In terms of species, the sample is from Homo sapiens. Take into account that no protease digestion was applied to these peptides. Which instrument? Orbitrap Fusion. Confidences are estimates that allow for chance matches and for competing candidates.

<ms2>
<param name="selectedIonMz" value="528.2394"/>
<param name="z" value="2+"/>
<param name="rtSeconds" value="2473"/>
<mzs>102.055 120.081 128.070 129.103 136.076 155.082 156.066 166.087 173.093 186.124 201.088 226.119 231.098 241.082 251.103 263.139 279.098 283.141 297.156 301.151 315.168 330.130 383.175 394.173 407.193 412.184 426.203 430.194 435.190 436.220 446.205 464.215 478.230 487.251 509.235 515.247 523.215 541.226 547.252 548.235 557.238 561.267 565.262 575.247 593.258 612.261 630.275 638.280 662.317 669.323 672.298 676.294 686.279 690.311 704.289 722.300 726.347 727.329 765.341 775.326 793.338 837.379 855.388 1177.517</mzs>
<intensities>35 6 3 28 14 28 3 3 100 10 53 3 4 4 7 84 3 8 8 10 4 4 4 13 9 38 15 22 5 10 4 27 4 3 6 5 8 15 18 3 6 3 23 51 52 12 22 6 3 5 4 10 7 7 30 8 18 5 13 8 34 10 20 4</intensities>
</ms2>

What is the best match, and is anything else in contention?
- AEEGKDYPF, probability 99%

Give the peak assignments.
102.055  imm(E)
120.081  imm(F)
136.076  imm(Y)
166.087  y1
173.093  a2
186.124  int GK
201.088  b2
251.103  int DY-28
263.139  y2
279.098  int DY
297.156  int EGK-18
301.151  int GKD
315.168  int EGK
330.130  b3
407.193  int KDY
426.203  y3
430.194  int EGKD
464.215  int GKDY
487.251  a5
515.247  b5
523.215  y4-18
541.226  y4
612.261  b6-18
630.275  b6
669.323  y5
726.347  y6
765.341  a7
775.326  b7-18
793.338  b7
837.379  y7-18
855.388  y7

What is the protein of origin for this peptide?
DNA methyltransferase 1-associated protein 1 (DMAP1, Q9NPF5), residues 118 to 126.